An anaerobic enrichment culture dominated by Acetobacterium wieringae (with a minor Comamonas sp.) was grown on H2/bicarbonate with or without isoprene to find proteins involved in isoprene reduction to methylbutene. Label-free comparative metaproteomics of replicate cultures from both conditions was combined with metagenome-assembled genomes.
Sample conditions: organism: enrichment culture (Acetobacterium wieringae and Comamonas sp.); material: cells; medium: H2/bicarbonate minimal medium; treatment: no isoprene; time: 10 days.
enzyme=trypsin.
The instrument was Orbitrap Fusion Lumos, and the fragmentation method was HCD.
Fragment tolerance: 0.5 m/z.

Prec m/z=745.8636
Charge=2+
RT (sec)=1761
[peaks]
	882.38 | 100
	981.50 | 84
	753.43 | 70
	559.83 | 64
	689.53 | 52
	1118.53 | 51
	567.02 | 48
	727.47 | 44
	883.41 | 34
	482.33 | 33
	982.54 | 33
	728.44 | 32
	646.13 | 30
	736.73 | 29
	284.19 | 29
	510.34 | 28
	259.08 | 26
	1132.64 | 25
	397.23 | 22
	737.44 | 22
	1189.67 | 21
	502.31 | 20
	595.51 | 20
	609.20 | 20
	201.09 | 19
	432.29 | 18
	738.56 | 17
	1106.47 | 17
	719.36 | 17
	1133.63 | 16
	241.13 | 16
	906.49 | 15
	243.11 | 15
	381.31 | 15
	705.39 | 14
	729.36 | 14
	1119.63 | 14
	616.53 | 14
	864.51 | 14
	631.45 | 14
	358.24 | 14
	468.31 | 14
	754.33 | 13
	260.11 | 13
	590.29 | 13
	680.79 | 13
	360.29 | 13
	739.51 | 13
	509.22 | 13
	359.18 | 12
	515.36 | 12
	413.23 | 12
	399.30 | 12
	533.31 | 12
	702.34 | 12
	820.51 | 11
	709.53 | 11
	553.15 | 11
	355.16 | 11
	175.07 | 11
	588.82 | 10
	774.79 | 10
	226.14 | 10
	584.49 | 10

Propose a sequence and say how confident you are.
ISTAHVEYETANR
Estimated confidence: confident, 99%

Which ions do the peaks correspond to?
y1 175.07
b2 201.09
b3-H2O 284.19
b4-H2O 355.16
y3 360.29
a5 or y8-H2O(2+) 482.33
b5 510.34
y9(2+) 559.83
y5 590.29
y10(2+) 595.51
b6 609.20
y11(2+) 646.13
y12(2+) 689.53
y6 753.43
y6+i 754.33
y7 882.38
y7+i 883.41
y8 981.50
y8+i 982.54
y9 1118.53
y9+i 1119.63
y10 1189.67

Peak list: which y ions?
y1, y3, y5, y6, y7, y8, y9, y10, y11 and y12.

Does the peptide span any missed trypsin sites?
It has none.